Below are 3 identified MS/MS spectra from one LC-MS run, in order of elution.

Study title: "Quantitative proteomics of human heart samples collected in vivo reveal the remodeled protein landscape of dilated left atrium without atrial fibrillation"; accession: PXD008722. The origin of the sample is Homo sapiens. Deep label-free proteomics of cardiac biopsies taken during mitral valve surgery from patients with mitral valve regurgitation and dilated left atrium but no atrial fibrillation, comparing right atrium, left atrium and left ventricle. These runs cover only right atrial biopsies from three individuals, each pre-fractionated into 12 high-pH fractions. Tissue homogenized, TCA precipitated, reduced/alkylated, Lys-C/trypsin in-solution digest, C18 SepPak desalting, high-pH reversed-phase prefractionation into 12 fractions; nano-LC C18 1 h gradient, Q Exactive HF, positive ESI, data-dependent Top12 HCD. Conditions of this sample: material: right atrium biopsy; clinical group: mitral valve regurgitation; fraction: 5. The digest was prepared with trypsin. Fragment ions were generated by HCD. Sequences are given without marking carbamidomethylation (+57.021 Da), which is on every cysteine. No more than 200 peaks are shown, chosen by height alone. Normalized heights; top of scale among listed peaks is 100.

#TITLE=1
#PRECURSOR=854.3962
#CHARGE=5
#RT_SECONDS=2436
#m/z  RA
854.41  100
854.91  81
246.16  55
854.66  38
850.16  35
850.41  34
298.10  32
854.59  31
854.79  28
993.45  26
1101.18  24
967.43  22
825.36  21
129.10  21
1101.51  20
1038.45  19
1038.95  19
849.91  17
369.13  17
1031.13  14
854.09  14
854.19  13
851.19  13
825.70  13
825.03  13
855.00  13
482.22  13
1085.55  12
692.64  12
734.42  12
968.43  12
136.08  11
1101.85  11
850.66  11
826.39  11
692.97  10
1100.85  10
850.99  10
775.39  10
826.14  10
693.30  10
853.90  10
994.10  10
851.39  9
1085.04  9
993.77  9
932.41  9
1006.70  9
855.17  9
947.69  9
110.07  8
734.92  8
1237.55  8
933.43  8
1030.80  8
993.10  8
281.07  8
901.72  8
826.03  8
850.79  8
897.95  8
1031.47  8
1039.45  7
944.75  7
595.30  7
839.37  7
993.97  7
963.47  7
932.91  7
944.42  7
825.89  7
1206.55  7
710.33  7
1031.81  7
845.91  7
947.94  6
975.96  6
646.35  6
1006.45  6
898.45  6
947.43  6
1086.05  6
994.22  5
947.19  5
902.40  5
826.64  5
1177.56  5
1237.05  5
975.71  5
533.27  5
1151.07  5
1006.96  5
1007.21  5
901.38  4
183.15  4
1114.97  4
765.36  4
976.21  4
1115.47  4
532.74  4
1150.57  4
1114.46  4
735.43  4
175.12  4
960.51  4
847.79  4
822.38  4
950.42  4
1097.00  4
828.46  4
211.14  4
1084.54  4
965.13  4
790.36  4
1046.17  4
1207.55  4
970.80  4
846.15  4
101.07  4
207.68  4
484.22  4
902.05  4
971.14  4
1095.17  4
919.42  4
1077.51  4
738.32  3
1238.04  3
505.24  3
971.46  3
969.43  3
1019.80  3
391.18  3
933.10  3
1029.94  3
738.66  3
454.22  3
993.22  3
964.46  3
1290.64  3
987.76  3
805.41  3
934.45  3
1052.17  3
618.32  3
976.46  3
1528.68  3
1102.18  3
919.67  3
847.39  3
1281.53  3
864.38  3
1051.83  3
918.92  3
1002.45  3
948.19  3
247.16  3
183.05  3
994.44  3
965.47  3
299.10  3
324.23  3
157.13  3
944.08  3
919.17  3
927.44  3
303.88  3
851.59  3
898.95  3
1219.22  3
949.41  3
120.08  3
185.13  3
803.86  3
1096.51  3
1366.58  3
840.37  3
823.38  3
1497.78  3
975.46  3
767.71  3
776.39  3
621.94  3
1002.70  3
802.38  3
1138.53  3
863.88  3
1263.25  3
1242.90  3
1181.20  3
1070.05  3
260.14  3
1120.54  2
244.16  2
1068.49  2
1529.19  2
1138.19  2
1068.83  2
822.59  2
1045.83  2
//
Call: CHAIIDEQPLIFKNDPYHPDHFNCANCGKELTADAR isolated at M+1 (high, 98%)
Protein match: LIM and senescent cell antigen-like-containing domain protein 1 (LIMS1, P48059)
Position in protein: 138-173
Organism: Homo sapiens
Assigned peaks:
175.12,y1+
246.16,y2+
533.27,y5+
646.35,y6+
775.39,y7+
960.51,y9+
1120.54,y10+
863.88,y15++
932.41,y16++
621.94,y16+++
1038.45,y18++
692.64,y18+++
738.32,y19+++
1237.05,y21++
825.03,y21+++
901.38,y23+++
944.08,y24+++
993.10,y25+++
1030.80,y26+++
1068.49,y27+++
1100.85,y28+++
298.10,b2+
369.13,b3+
482.22,b4+
595.30,b5+
710.33,b6+
839.37,b7+
967.43,b8+
484.22,b8++
532.74,b9++
1177.56,b10+
1290.64,b11+
897.95,b15++
1029.94,y18-NH3++
949.41,b8-H2O+
454.22,a4+
850.79,parent-NH3^5
854.19,parent^5
157.13,int AI-CO
183.15,int PL-CO
185.13,int AI
211.14,int PL
324.23,int PLI
505.24,int FKND
101.07,imm(Q)
110.07,imm(H)
120.08,imm(F)
136.08,imm(Y)
247.16,y2+ isotope
299.10,b2+ isotope
692.97,y18+++ isotope
693.30,y18+++ 2nd isotope
738.66,y19+++ isotope
776.39,y7+ isotope
825.36,y21+++ isotope
825.70,y21+++ 2nd isotope
826.03,y21+++ 3rd isotope
840.37,b7+ isotope
850.99,parent-NH3^5 isotope
851.19,parent-NH3^5 2nd isotope
851.39,parent-NH3^5 3rd isotope
864.38,y15++ isotope
898.45,b15++ isotope
898.95,b15++ 2nd isotope
901.72,y23+++ isotope
902.05,y23+++ 2nd isotope
932.91,y16++ isotope
944.42,y24+++ isotope
944.75,y24+++ 2nd isotope
950.42,b8-H2O+ isotope
968.43,b8+ isotope
969.43,b8+ 2nd isotope
1031.13,y26+++ isotope
1031.47,y26+++ 2nd isotope
1031.81,y26+++ 3rd isotope
1038.95,y18++ isotope
1039.45,y18++ 2nd isotope
1068.83,y27+++ isotope
1101.18,y28+++ isotope
1101.51,y28+++ 2nd isotope
1101.85,y28+++ 3rd isotope
1237.55,y21++ isotope
1238.04,y21++ 2nd isotope

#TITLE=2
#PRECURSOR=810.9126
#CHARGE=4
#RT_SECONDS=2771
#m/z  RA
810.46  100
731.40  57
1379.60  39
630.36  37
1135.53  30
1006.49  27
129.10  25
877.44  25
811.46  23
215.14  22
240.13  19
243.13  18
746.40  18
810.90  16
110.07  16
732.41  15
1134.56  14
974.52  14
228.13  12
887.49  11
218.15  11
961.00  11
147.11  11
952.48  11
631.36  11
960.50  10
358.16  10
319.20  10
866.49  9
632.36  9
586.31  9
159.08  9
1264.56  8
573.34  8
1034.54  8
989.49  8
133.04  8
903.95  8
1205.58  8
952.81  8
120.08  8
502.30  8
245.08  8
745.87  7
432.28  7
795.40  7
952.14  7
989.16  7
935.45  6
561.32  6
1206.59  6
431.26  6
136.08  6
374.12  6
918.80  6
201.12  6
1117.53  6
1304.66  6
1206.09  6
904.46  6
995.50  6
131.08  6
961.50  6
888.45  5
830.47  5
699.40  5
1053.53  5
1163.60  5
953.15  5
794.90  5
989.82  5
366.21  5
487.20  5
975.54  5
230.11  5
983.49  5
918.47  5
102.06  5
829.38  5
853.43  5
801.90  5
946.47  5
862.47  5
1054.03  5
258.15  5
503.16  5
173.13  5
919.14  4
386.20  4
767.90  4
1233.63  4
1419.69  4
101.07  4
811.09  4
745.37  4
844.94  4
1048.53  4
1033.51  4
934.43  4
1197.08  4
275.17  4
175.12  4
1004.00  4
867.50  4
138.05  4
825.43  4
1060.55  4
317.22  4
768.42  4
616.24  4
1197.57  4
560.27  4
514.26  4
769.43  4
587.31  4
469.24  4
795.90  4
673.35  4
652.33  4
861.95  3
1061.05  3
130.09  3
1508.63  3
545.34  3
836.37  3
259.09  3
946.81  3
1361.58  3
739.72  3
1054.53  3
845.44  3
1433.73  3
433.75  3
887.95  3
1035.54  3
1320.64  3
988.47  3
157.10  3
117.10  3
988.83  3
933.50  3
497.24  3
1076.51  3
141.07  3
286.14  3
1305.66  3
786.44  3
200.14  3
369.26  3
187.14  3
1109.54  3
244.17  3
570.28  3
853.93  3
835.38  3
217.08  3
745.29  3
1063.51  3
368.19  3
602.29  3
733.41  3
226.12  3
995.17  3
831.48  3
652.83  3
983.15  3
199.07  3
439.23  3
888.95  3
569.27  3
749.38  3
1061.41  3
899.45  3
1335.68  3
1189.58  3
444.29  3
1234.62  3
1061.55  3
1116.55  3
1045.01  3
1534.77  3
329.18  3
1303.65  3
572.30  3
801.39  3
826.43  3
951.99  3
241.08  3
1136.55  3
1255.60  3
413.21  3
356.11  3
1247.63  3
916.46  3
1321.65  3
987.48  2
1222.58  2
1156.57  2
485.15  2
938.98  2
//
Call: GTVQTGMDTTKTVLTGTKDAVCSGVTGAANVAK isolated at M+1 (high, 99%)
Protein match: Perilipin-4 (PLIN4, Q96Q06)
Position in protein: 779-811
Organism: Homo sapiens
Assigned peaks:
147.11,y1+
218.15,y2+
317.22,y3+
431.26,y4+
502.30,y5+
573.34,y6+
630.36,y7+
731.40,y8+
366.21,y8++
830.47,y9+
887.49,y10+
974.52,y11+
1134.56,y12+
1233.63,y13+
1304.66,y14+
1419.69,y15+
853.43,y18++
903.95,y19++
960.50,y20++
1060.55,y22++
899.45,y27+++
918.47,y28+++
952.14,y29+++
159.08,b2+
258.15,b3+
386.20,b4+
1320.64,b13+
1433.73,b14+
1534.77,b15+
767.90,b15++
1004.00,b20++
1205.58,b24++
129.10,y1-H2O+
130.09,y1-NH3+
200.14,y2-H2O+
201.12,y2-NH3+
1116.55,y12-H2O+
1117.53,y12-NH3+
951.99,y20-NH3++
141.07,b2-H2O+
240.13,b3-H2O+
368.19,b4-H2O+
469.24,b5-H2O+
602.29,b12-H2O++
995.50,b20-NH3++
1197.08,b24-NH3++
131.08,a2+
230.11,int TGA
286.14,int DAV
329.18,int TVQ
101.07,imm(Q)
133.04,imm(C(cam))
631.36,y7+ isotope
632.36,y7+ 2nd isotope
732.41,y8+ isotope
733.41,y8+ 2nd isotope
831.48,y9+ isotope
853.93,y18++ isotope
904.46,y19++ isotope
918.80,y28+++ isotope
919.14,y28+++ 2nd isotope
952.48,y29+++ isotope
952.81,y29+++ 2nd isotope
953.15,y29+++ 3rd isotope
961.00,y20++ isotope
961.50,y20++ 2nd isotope
1061.05,y22++ isotope
1061.55,y22++ 2nd isotope
1197.57,b24-NH3++ isotope
1206.09,b24++ isotope
1206.59,b24++ 2nd isotope
1234.62,y13+ isotope
1305.66,y14+ isotope
1321.65,b13+ isotope

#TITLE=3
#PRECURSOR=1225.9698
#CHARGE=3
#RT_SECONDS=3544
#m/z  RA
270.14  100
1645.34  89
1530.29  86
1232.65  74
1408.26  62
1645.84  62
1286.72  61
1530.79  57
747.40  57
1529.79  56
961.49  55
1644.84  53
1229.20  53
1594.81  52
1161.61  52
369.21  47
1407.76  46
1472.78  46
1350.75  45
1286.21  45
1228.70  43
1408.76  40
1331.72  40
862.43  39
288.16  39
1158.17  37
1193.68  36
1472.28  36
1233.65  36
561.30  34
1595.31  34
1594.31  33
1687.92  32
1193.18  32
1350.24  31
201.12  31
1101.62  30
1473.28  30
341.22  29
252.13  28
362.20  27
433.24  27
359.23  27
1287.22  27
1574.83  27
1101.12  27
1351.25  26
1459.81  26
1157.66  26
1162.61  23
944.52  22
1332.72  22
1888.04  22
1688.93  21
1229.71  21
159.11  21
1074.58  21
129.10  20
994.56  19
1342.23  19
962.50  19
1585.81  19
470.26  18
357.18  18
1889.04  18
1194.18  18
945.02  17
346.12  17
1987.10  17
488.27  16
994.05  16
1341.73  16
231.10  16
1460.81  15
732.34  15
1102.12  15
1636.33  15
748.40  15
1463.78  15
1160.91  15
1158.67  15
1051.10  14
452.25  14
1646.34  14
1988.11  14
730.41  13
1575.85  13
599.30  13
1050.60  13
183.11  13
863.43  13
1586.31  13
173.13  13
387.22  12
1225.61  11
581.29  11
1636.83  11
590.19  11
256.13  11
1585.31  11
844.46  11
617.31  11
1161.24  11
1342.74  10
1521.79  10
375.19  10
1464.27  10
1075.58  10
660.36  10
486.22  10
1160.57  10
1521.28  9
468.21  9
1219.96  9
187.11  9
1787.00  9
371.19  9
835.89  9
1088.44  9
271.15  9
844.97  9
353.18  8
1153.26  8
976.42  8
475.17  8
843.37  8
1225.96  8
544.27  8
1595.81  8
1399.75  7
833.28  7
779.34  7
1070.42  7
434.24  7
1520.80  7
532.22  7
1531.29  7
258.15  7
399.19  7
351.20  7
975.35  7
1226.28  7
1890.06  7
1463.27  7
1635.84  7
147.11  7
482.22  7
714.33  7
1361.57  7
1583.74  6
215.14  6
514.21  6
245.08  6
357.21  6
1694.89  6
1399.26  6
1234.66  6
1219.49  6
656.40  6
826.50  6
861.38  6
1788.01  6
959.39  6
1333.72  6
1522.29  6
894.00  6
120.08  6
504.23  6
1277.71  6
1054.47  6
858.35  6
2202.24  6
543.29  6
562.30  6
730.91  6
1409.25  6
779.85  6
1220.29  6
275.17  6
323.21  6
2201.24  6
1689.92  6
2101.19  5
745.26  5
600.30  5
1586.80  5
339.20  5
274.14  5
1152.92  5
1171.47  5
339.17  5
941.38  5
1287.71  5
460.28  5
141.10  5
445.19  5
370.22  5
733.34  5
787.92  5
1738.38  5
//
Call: LSSVTEDEDQDAALTIVTVLDKVASIVDSVQASQK isolated at M+1 (high, 99%)
Protein match: Caveolae-associated protein 4 (CAVIN4, Q5BKX8)
Position in protein: 18-52
Organism: Homo sapiens
Assigned peaks:
147.11,y1+
275.17,y2+
362.20,y3+
433.24,y4+
561.30,y5+
660.36,y6+
747.40,y7+
862.43,y8+
961.49,y9+
1074.58,y10+
1161.61,y11+
1232.65,y12+
1331.72,y13+
1459.81,y14+
730.41,y14++
1574.83,y15+
787.92,y15++
1687.92,y16+
844.46,y16++
1787.00,y17+
894.00,y17++
1888.04,y18+
944.52,y18++
1987.10,y19+
994.05,y19++
1050.60,y20++
2201.24,y21+
1101.12,y21++
1157.66,y22++
1193.18,y23++
1228.70,y24++
1286.21,y25++
1350.24,y26++
1407.76,y27++
1472.28,y28++
1529.79,y29++
1594.31,y30++
1644.84,y31++
201.12,b2+
288.16,b3+
387.22,b4+
488.27,b5+
617.31,b6+
732.34,b7+
861.38,b8+
976.42,b9+
1219.49,b11+
1361.57,b13+
129.10,y1-H2O+
258.15,y2-NH3+
543.29,y5-H2O+
544.27,y5-NH3+
1277.71,y25-NH3++
1341.73,y26-NH3++
1463.27,y28-H2O++
1463.78,y28-NH3++
1520.80,y29-H2O++
1585.31,y30-H2O++
1635.84,y31-H2O++
1636.33,y31-NH3++
183.11,b2-H2O+
270.14,b3-H2O+
369.21,b4-H2O+
470.26,b5-H2O+
599.30,b6-H2O+
714.33,b7-H2O+
843.37,b8-H2O+
173.13,a2+
359.23,a4+
460.28,a5+
1219.96,parent-NH3+++
159.11,int SV-CO
187.11,int SV
215.14,int LT
231.10,int TE
245.08,int ED
256.13,int SSV-H2O
274.14,int SSV
346.12,int TED
357.21,int LDK
371.19,int DAAL
375.19,int SSVT
445.19,int VTED
475.17,int TEDE
271.15,b3-H2O+ isotope
370.22,b4-H2O+ isotope
434.24,y4+ isotope
562.30,y5+ isotope
600.30,b6-H2O+ isotope
730.91,y14++ isotope
733.34,b7+ isotope
748.40,y7+ isotope
844.97,y16++ isotope
863.43,y8+ isotope
945.02,y18++ isotope
962.50,y9+ isotope
994.56,y19++ isotope
1051.10,y20++ isotope
1075.58,y10+ isotope
1101.62,y21++ isotope
1102.12,y21++ 2nd isotope
1158.17,y22++ isotope
1158.67,y22++ 2nd isotope
1162.61,y11+ isotope
1193.68,y23++ isotope
1194.18,y23++ 2nd isotope
1220.29,parent-NH3+++ isotope
1229.20,y24++ isotope
1229.71,y24++ 2nd isotope
1233.65,y12+ isotope
1234.66,y12+ 2nd isotope
1286.72,y25++ isotope
1287.22,y25++ 2nd isotope
1287.71,y25++ 3rd isotope
1332.72,y13+ isotope
1333.72,y13+ 2nd isotope
1342.23,y26-NH3++ isotope
1342.74,y26-NH3++ 2nd isotope
1350.75,y26++ isotope
1351.25,y26++ 2nd isotope
1408.26,y27++ isotope
1408.76,y27++ 2nd isotope
1409.25,y27++ 3rd isotope
1460.81,y14+ isotope
1464.27,y28-NH3++ isotope
1472.78,y28++ isotope
1473.28,y28++ 2nd isotope
1530.29,y29++ isotope
1530.79,y29++ 2nd isotope
1531.29,y29++ 3rd isotope
1575.85,y15+ isotope
1585.81,y30-H2O++ isotope
1586.31,y30-H2O++ 2nd isotope
1586.80,y30-H2O++ 3rd isotope
1594.81,y30++ isotope
1595.31,y30++ 2nd isotope
1595.81,y30++ 3rd isotope
1636.83,y31-NH3++ isotope
1645.34,y31++ isotope
1645.84,y31++ 2nd isotope
1646.34,y31++ 3rd isotope
1688.93,y16+ isotope
1689.92,y16+ 2nd isotope
1788.01,y17+ isotope
1889.04,y18+ isotope
1890.06,y18+ 2nd isotope
1988.11,y19+ isotope
2202.24,y21+ isotope